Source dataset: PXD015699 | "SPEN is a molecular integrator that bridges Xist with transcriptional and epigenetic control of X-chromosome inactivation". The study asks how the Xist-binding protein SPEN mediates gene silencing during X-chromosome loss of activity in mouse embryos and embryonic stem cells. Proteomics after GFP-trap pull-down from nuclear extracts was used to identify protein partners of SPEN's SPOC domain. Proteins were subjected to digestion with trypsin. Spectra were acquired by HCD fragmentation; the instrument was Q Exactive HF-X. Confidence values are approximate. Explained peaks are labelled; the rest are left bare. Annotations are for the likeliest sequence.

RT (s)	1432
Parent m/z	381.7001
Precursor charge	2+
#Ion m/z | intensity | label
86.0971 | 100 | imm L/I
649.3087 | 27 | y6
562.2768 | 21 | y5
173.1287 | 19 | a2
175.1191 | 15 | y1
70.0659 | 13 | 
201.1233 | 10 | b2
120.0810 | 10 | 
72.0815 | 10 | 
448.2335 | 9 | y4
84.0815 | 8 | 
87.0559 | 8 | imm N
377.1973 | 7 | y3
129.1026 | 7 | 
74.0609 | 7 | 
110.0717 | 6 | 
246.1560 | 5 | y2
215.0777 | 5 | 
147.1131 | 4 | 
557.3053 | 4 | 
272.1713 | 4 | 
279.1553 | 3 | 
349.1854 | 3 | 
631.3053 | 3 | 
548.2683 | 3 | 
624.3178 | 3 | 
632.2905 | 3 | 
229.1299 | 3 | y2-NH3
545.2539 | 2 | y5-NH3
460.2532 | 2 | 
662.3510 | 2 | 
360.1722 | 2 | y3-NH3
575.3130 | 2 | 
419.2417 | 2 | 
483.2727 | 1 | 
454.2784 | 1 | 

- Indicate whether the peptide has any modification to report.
  No, none to report.

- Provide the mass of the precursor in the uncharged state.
  A neutral mass of 761.386 Da follows from (m/z − 1.00728) × 2.

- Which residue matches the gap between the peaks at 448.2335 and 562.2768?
  gap=114.0433; residue=asparagine (N); residue mass=114.0429

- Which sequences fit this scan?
  LSNAMAR 99%

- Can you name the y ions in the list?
  y1, y2, y3, y4, y5 and y6.

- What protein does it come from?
  G protein pathway suppressor 2 (Gps2, Q921N8), residues 10 to 16.